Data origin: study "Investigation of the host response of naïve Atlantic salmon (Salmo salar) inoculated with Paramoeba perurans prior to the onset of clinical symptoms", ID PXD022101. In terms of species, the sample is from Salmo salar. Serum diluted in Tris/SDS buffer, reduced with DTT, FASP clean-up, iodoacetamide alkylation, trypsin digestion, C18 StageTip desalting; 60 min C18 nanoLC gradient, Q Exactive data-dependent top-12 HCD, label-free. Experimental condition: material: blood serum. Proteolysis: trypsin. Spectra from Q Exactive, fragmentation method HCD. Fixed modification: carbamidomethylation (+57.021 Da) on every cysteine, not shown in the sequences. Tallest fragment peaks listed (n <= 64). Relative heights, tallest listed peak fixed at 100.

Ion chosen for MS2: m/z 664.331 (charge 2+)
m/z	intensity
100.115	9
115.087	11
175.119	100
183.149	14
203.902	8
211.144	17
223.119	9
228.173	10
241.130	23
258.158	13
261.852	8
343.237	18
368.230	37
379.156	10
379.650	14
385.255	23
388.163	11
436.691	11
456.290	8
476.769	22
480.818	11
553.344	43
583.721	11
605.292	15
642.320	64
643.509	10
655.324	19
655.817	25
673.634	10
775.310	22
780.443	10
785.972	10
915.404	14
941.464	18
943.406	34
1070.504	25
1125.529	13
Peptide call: TRECNNPAPLR
Certainty: 0.99
Elemental formula: C53H90N20O18S
Calculated mass: 1326.6463 Da
Bond coverage: 6 of 10
From protein: Complement component C6 (CO6, C0H9G0)
Position in protein: 590-600
Species: Salmo salar
Order taken from the database: T1-R2, C4-N6, P9-L10
Ion assignments: 175.119 y(1)+ | 385.255 y(3)+ | 456.290 y(4)+ | 553.344 y(5)+ | 941.464 y(8)+ | 1070.504 y(9)+ | 258.158 b(2)+ | 775.310 b(6)+ | 388.163 b(6)++ | 436.691 b(7)++ | 943.406 b(8)+ | 368.230 y(3)-NH3+ | 605.292 y(10)-NH3++ | 241.130 b(2)-NH3+ | 379.156 b(6)-H2O++ | 379.650 b(6)-NH3++ | 655.324 precursor-H2O++ | 655.817 precursor-NH3++ | 183.149 int. PL-CO | 211.144 int. PL